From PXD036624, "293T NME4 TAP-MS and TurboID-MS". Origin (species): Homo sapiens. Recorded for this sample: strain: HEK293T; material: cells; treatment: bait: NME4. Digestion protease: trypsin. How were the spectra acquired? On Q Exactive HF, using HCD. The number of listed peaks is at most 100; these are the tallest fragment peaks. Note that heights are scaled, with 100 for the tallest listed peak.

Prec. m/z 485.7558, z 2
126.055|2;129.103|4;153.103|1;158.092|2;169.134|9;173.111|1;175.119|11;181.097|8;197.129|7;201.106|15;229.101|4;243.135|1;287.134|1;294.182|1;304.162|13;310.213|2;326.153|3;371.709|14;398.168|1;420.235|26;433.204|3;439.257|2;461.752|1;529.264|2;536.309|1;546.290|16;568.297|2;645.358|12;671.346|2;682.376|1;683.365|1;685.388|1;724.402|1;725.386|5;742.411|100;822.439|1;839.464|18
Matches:
- MPPVLEER	99%
Calculated mass: 969.4954 Da
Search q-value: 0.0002
Neutral mass: 969.497 Da
Order not shown by the fragments: none
Peak labels: {"y6": 742.411, "y7++": 420.235, "y7": 839.464, "y4": 546.290, "a2": 201.106, "y6++": 371.709, "y2": 304.162, "y5": 645.358, "y1": 175.119, "int PV-CO": 169.134, "int PV": 197.129, "y6-NH3": 725.386, "b2": 229.101, "y3": 433.204, "b3": 326.153, "int PVL": 310.213, "int PVLE": 439.257, "y4-NH3": 529.264, "y1-NH3": 158.092, "int PVLEE": 568.297, "int PPVLE": 536.309, "y2-NH3": 287.134, "y6-H2O": 724.402, "int PPV": 294.182, "y7-NH3": 822.439, "int LE": 243.135}